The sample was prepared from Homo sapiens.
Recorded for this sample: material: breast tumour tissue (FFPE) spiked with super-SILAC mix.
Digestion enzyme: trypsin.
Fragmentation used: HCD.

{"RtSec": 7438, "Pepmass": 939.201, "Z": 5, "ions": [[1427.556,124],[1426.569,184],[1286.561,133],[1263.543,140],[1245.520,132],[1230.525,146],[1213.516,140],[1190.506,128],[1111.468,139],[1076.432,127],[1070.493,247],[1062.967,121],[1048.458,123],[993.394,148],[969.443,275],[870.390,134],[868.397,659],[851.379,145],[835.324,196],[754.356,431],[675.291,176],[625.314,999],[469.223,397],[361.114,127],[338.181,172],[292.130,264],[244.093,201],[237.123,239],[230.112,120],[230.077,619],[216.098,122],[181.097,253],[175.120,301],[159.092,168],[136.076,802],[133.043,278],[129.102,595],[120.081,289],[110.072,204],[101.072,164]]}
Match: DNMKWC[+57.0215]GTTQNYDADQKFGFC[+57.0215]PM[+15.9949]AAHEEIC[+57.0215]TTNEGVMYR [good, 90%]
Modifications: carbamidomethylation on C6, carbamidomethylation on C21, oxidation on M23 and carbamidomethylation on C30 | Formula: C197H291N55O67S6 | Monoisotopic mass: 4690.9379 Da | From protein: Fibronectin (FN1, P02751) | Protein positions: 441-479 | Measured neutral mass: 4690.969 Da
Peaks accounted for:
175.120 y1 +R
338.181 y2 +Y
469.223 y3 +M
625.314 y5 +GV
754.356 y6 +E
868.397 y7 +N
969.443 y8 +T
1070.493 y9 +T
1230.525 y10 +C[+57.0215]
1062.967 y18++
1286.561 y33+++
230.077 b2 +DN
361.114 b3 +M
675.291 b5 +KW
835.324 b6 +C[+57.0215]
993.394 b8 +GT
851.379 y7-NH3
1076.432 b9-H2O
216.098 internal-TN
230.112 internal-TQ
244.093 internal-DQ
101.072 Q immonium
110.072 H immonium
120.081 F immonium
133.043 C(cam) immonium
136.076 Y immonium
159.092 W immonium